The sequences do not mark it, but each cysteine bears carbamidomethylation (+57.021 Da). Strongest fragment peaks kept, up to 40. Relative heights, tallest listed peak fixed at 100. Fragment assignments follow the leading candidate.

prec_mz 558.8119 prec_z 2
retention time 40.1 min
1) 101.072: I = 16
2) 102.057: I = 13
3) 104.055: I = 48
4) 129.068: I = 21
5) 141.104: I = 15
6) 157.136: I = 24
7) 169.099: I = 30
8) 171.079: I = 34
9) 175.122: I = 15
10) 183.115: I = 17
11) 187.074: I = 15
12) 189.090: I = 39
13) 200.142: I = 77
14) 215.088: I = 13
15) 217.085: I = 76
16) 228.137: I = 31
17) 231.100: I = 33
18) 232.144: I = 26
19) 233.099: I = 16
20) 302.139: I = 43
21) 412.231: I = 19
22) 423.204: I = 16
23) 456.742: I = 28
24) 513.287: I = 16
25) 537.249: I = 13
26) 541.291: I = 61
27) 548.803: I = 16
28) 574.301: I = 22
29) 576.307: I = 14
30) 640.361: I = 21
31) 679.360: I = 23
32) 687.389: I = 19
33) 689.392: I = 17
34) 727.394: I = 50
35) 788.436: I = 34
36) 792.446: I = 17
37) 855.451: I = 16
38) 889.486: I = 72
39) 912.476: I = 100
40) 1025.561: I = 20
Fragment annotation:
| m/z | ion |
|---|---|
| 175.122 | y1 |
| 232.144 | y2 |
| 574.301 | y5 |
| 687.389 | y6 |
| 788.436 | y7 |
| 889.486 | y8 |
| 228.137 | b2 |
| 200.142 | a2 |
| 101.072 | immonium Q |
Candidate: NLTTLQVDGR
How sure: near certain
Mods: none | Chemical formula: C46H81N15O17 | Monoisotopic mass: 1115.5935 Da | Matched intensity: 26% | Bond coverage: 6 of 9 | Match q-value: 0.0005 | From protein: Coenzyme A biosynthesis bifunctional protein CoaBC (coaBC, A0AAW8RBM8) | Residues: 136-145 | Species: Carnobacterium divergens | Precursor neutral mass: 1115.609 Da | Order not fixed by the main ion series: N1-L2, Q6-D8
Likely interfering peptide: HGDINQSELNYLNR (3+), giving b4 423.204, b5 537.249, y5 679.360, y6 792.446

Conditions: The sample: material: bacterial cells; medium: meat simulation medium; time: exponential growth phase. Proteolysis: trypsin. Acquisition details: instrument Q Exactive HF-X, fragmentation HCD.